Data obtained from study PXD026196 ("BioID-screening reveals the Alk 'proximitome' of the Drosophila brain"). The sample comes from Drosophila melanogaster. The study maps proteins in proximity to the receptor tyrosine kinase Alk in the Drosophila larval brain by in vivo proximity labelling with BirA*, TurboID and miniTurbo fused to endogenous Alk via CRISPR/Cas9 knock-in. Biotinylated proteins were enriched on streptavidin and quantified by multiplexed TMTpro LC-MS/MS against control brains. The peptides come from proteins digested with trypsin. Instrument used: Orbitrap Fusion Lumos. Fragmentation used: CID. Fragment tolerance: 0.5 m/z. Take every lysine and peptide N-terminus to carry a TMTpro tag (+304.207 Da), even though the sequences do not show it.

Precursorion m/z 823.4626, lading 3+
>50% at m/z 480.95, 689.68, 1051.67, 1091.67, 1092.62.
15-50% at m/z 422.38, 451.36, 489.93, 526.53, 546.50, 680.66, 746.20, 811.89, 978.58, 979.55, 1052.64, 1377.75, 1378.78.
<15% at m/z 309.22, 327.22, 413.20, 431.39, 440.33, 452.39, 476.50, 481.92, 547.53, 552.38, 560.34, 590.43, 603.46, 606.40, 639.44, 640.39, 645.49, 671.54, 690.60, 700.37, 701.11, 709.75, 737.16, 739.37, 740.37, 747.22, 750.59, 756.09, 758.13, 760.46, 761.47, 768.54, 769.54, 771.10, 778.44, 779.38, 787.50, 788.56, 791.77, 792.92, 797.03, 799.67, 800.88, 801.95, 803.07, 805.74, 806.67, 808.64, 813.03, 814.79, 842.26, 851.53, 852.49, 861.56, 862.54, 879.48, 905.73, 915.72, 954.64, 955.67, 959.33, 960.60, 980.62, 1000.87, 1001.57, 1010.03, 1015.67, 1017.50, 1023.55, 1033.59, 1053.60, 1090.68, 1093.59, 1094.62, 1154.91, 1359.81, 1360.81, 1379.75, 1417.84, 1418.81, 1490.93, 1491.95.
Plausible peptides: {"SVDATTVLPTQPSVESTK": "very high"}
Molecular formula: C95[13C]14H184N22[15N]4O37
Calculated mass: 2467.3667 Da
Mass error: -0.3 ppm
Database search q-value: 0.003
From protein: Ankyrin 2, isoform U (Ank2, M9MRX4)
Location: 1787-1804
Taxon: Drosophila melanogaster
Peak annotations:
m/z 1091.67: b(8)+
m/z 689.68: y(10)++
m/z 1051.67: y(7)+
m/z 1092.62: b(8)+ M+1
m/z 1052.64: y(7)+ M+1
m/z 546.50: b(8)++
m/z 978.58: b(7)+
m/z 1377.75: y(10)+
m/z 746.20: y(11)++
m/z 1378.78: y(10)+ M+1
m/z 526.53: y(7)++
m/z 489.93: b(7)++
m/z 979.55: b(7)+ M+1
m/z 451.36: y(1)+
m/z 680.66: y(10)-H2O++
m/z 768.54: y(4)+
m/z 1417.84: b(11)+
m/z 1418.81: b(11)+ M+1
m/z 639.44: y(3)+
m/z 1000.87: b(17)-H2O++
m/z 1010.03: b(17)++
m/z 861.56: b(6)-H2O+
m/z 440.33: b(6)++
m/z 769.54: y(4)+ M+1
m/z 552.38: y(2)+
m/z 960.60: b(7)-H2O+
m/z 640.39: y(3)+ M+1
m/z 1033.59: y(7)-H2O+
m/z 862.54: b(6)-H2O+ M+1
m/z 452.39: y(1)+ M+1
m/z 954.64: y(6)+
m/z 1490.93: y(11)+
m/z 645.49: b(10)++
m/z 1359.81: y(10)-H2O+
m/z 1491.95: y(11)+ M+1
m/z 760.46: b(5)-H2O+
m/z 606.40: b(3)+
m/z 778.44: b(5)+
m/z 879.48: b(6)+